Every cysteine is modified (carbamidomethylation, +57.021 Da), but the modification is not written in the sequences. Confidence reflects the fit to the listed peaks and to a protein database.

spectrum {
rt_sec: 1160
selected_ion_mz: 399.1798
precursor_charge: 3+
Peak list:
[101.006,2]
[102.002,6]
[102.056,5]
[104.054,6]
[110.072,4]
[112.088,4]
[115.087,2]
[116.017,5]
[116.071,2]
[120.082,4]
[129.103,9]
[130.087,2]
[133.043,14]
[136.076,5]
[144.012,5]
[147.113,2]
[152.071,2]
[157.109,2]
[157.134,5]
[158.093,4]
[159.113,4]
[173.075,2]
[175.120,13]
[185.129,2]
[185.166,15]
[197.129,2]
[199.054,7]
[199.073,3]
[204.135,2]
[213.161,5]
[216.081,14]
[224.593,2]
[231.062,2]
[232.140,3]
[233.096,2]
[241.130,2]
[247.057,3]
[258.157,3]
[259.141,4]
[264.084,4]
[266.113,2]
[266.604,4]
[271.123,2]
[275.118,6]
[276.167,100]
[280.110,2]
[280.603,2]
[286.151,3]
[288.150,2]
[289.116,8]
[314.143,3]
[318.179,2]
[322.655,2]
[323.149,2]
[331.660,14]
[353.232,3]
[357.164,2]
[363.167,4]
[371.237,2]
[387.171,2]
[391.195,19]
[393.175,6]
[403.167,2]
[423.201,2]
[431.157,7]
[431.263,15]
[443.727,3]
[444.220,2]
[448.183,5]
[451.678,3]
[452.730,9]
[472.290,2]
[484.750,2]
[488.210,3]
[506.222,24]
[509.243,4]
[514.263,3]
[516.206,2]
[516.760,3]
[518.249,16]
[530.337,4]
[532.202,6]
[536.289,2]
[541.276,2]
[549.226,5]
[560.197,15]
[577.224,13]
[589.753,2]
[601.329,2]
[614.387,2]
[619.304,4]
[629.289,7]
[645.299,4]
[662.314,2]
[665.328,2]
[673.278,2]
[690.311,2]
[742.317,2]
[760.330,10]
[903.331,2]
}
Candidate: CMRELDDTR
Estimated confidence: 99%
Modified residues: only the fixed ones
Chemical formula: C45H78N16O18S2
Theoretical neutral mass: 1194.5121 Da
Precursor error: +4.5 ppm
Bond coverage: 8 of 8
Protein match: Myosin-9 (MYH9, P35579)
Location: 1650-1658
Organism: Homo sapiens
Neutral mass: 1194.518 Da
Assignments: 175.12 is y1, 276.17 is y2, 391.20 is y3, 506.22 is y4, 619.30 is y5, 452.73 is y7^2, 518.25 is y8^2, 448.18 is b3, 224.59 is b3^2, 577.22 is b4, 289.12 is b4^2, 690.31 is b5, 403.17 is b6^2, 157.11 is y1-H2O, 158.09 is y1-NH3, 258.16 is y2-H2O, 259.14 is y2-NH3, 488.21 is y4-H2O, 443.73 is y7-H2O^2, 444.22 is y7-NH3^2, 509.24 is y8-H2O^2, 431.16 is b3-NH3, 216.08 is b3-NH3^2, 560.20 is b4-NH3, 280.11 is b4-H2O^2, 280.60 is b4-NH3^2, 673.28 is b5-NH3, 903.33 is b7-NH3, 451.68 is b7-H2O^2, 133.04 is a1, 264.08 is a2, 549.23 is a4, 662.31 is a5, 393.18 is precursor-H2O^3, 231.06 is int. DD, 286.15 is int. RE, 288.15 is int. MR, 514.26 is int. RELD, 102.06 is imm(E), 104.05 is imm(M), 112.09 is imm(R-NH3)

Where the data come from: The sample derives from Homo sapiens. Conditions of this sample: strain: HUVEC; material: endothelial cell lysate immunoprecipitate; treatment: VEGF; time: 10 min; extract: control IP (mouse IgG); method: nanoLC-MS/MS Q Exactive, label-free DDA. These are HCD spectra.